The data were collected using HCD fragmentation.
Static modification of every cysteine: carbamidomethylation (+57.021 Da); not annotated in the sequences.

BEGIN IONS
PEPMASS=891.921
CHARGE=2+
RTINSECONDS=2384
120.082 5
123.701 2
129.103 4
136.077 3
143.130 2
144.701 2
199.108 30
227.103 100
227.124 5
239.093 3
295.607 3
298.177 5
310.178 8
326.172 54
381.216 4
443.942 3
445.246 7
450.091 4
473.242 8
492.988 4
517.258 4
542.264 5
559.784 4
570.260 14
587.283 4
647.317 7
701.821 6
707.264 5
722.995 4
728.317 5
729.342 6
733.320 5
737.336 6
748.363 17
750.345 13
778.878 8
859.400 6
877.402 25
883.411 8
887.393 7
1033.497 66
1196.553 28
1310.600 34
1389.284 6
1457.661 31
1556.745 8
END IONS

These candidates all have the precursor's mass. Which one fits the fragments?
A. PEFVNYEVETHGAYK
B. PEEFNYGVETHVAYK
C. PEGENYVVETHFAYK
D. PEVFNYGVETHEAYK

D (PEVFNYGVETHEAYK). The counts of b and y ions that match are 14 for A, 7 for B, 7 for C and 20 for D.

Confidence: near certain
Peaks accounted for:
immonium F: 120.08
y1-H2O: 129.10
immonium Y: 136.08
a2: 199.11
b2: 227.10
a3: 298.18
y2: 310.18
b3: 326.17
y3: 381.22
a4: 445.25
b4: 473.24
y9++: 517.26
b5-NH3: 570.26
b5: 587.28
y5: 647.32
b12++: 701.82
y12++: 729.34
b6-NH3: 733.32
b13++: 737.34
y6: 748.36
b6: 750.35
y13++: 778.88
y7-H2O: 859.40
y7: 877.40
parent-NH3++: 883.41
y9: 1033.50
y10: 1196.55
y11: 1310.60
y12: 1457.66
y13: 1556.75